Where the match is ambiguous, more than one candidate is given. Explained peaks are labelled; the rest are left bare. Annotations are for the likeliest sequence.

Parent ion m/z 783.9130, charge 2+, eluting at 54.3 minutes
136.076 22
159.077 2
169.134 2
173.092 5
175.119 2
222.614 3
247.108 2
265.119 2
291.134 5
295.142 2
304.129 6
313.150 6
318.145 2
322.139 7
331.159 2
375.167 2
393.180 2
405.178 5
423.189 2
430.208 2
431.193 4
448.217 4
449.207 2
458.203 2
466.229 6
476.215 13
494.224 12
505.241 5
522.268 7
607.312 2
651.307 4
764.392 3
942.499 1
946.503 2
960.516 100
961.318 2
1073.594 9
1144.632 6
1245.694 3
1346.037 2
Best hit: no confident match
Precursor neutral mass: 1565.811 Da

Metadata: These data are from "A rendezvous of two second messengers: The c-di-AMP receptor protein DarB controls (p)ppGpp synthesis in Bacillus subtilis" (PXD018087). The sample was obtained from Bacillus subtilis subsp. subtilis str. 168. Sample details: strain: 168; material: affinity pull-down eluate; extract: SDS-PAGE gel band, in-gel trypsin digest. The proteins had been digested by trypsin. MS/MS fragmentation: HCD.